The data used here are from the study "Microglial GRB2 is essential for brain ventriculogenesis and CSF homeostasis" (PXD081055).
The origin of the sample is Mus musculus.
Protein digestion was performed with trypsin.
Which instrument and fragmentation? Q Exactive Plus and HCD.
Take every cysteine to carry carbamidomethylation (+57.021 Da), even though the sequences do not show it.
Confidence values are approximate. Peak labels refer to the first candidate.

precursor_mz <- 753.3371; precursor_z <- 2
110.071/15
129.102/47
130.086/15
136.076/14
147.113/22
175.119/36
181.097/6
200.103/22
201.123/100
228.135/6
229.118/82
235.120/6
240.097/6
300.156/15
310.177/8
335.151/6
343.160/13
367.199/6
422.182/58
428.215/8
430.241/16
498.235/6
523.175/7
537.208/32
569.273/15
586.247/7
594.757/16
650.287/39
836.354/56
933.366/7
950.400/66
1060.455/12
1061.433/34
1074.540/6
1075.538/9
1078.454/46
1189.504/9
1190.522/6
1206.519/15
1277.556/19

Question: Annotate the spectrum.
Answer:
mz,ion
175.119,y1 +R
335.151,y2 +C
422.182,y3 +S
537.208,y4 +D
650.287,y5 +L
836.354,y7 +GE
950.400,y8 +N
1078.454,y9 +Q
1206.519,y10 +Q
1277.556,y11 +A
229.118,b2 +DL
300.156,b3 +A
428.215,b4 +Q
933.366,y8-NH3
1060.455,y9-H2O
1061.433,y9-NH3
1189.504,y10-NH3
594.757,y10-H2O++
201.123,a2
200.103,int. AQ

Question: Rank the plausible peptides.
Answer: DLAQQNGELDSCR [confident]

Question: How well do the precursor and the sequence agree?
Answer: The error is +1.3 ppm, given a calculated m/z of 753.3361.

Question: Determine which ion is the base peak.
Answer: The identity of the m/z 201.123 peak is a2: the first 2 residues (DL), charge 1+, minus CO.